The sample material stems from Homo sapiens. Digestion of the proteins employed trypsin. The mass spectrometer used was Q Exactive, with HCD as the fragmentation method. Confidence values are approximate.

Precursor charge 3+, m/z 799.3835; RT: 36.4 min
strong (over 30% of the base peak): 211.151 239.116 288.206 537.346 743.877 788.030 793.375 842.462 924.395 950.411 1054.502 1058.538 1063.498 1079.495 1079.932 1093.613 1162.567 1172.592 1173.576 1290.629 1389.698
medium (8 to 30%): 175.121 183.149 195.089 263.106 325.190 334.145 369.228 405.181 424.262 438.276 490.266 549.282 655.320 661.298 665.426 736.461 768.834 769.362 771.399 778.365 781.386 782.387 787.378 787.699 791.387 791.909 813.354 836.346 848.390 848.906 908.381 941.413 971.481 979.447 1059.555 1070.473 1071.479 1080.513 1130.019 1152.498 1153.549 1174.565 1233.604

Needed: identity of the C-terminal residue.
Arginine, R.

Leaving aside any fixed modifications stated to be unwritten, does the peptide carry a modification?
No, there is none to report.

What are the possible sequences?
HTTVFDNTNGHNSEPWAAELR, probability 0.99

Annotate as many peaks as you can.
y_7 at 842.462, b_2 at 239.116, y_10 at 1172.592, parent-H2O³⁺ at 793.375, y_9 at 1058.538, y_19²⁺ at 1079.495, y_2 at 288.206, y_8 at 971.481, y_1 at 175.121, y_17²⁺ at 979.447, y_14-H2O²⁺ at 782.387, y_14²⁺ at 791.387, y_11²⁺ at 655.320, b_10-NH3 at 1070.473, y_20²⁺ at 1130.019, y_15²⁺ at 848.390, b_14-H2O²⁺ at 768.834, b_12-NH3²⁺ at 661.298

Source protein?
Melanotransferrin (MELTF, P08582), residues 575 to 595.

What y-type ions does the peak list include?
y1, y2, y7, y8, y9, y10, y11, y14, y15, y17, y19 and y20.

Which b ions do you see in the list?
b2.

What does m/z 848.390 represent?
For m/z 848.390, the assignment is y_15²⁺: the last 15 residues (NTNGHNSEPWAAELR), charge 2+.